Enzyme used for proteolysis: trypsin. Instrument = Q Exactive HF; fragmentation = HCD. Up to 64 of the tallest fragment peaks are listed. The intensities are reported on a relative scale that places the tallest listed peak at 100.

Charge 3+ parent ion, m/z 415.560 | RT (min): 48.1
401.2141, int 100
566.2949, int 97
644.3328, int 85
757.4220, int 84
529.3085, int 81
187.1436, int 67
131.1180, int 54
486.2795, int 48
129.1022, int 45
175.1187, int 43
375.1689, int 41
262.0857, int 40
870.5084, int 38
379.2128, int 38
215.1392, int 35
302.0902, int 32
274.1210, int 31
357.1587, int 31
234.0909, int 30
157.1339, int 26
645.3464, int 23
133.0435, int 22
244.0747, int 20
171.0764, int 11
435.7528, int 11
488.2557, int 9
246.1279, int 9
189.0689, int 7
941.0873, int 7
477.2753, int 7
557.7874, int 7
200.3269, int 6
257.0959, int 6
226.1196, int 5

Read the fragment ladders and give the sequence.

The neutral mass of the precursor (m/z 415.560, 3+) is 1243.658 Da.

y ladder, read from the C-terminal end, beginning with water plus a proton (19.018):
y1 175.1187: +156.1009 = R
y3 401.2141: +226.0954 = possibly E + P (order not shown)
y4 529.3085: +128.0944 = K
y5 644.3328: +115.0243 = D
y6 757.4220: +113.0892 = L/I
y7 870.5084: +113.0864 = L/I
Difference between MH+ and the last y ion: 374.16 = a stretch that the mass alone does not identify

Reading the b ions from the N-terminus, with a proton (1.007) as the start:
b2 274.1210: +273.1137 = possibly C(+57.02) + L/I, or S + W (order not shown)
b3 375.1689: +101.0479 = T
b4 488.2557: +113.0868 = L/I

These singly charged ions give only part of the sequence: [273.1137]TLLDK[226.0954]R. Each L may be isoleucine.

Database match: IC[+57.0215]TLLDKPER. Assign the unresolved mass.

273.1137: IC[+57.0215], 273.115 by calculation
226.0954: PE, 226.095 by calculation
The peptide's calculated mass is 1243.659 Da.

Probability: 99%
Fragment annotation: {"133.0435": "Imm-C(cam)", "175.1187": "y1", "187.1436": "internal-TL-CO", "215.1392": "internal-TL", "234.0909": "internal-C[+57.0215]T-CO", "244.0747": "internal-C[+57.0215]T-H2O", "246.1279": "a2", "262.0857": "internal-C[+57.0215]T", "274.1210": "b2", "357.1587": "b3-H2O", "375.1689": "b3", "379.2128": "y6++", "401.2141": "y3", "435.7528": "y7++", "477.2753": "y8-H2O++", "486.2795": "y8++", "488.2557": "b4", "529.3085": "y4", "566.2949": "y9++", "644.3328": "y5", "757.4220": "y6", "870.5084": "y7"}